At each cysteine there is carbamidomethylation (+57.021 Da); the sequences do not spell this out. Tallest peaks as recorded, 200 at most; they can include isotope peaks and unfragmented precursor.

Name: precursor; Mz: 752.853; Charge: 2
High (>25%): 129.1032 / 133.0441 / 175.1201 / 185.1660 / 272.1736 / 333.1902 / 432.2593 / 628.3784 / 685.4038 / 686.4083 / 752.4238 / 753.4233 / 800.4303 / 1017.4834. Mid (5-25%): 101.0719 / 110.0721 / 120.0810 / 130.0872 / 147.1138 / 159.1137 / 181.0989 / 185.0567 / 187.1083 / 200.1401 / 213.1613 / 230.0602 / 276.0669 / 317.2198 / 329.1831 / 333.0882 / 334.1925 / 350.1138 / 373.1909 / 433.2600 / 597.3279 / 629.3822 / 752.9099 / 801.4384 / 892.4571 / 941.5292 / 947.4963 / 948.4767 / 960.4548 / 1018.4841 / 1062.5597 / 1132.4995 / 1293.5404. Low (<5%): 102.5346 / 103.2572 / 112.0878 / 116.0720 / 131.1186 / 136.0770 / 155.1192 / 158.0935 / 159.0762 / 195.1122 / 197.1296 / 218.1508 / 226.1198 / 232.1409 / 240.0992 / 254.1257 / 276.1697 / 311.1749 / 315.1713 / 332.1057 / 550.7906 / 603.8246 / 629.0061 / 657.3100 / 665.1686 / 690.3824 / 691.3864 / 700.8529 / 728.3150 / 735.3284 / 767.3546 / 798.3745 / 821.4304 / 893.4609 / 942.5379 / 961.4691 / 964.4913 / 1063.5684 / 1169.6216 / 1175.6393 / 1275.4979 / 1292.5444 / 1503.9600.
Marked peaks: 112.0878 immonium R-NH3 | 133.0441 immonium C(cam) | 158.0935 y1-NH3+ | 159.0762 int. GT | 175.1201 y1+ | 185.1660 a2+ | 197.1296 int. PV | 213.1613 b2+ | 276.0669 int. CD | 276.1697 y2+ | 333.0882 int. CDG | 333.1902 y3+ | 334.1925 y3+ M+1 | 373.1909 b3+ | 432.2593 y4+ | 433.2600 y4+ M+1 | 628.3784 y6+ | 629.3822 y6+ M+1 | 685.4038 y7+ | 686.4083 y7+ M+1 | 800.4303 y8+ | 801.4384 y8+ M+1 | 960.4548 y9+ | 1017.4834 y10+ | 1018.4841 y10+ M+1 | 1292.5444 y12+ | 1293.5404 y12+ M+1
Sequence: VICDGCN(+0.98)GPVVGTR
Certainty: 0.99
Modifications: deamidation on N7
Intensity explained: 56%
Species: Homo sapiens
Neutral mass: 1503.691 Da
Stretches of unproven order: V1-I2, P9-V10

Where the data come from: Derived from Homo sapiens. Clinical breast cancer samples from patients without and with lymph node involvement were profiled by quantitative proteomics to compare primary tumors, lymph node metastases and healthy breast tissue. Each sample was spiked with a super-SILAC mix of breast cancer cell lines as an internal standard. A separate validation cohort and single-shot runs were also measured, along with runs of cell lines. Experimental condition: material: cell line. Fragmentation by HCD.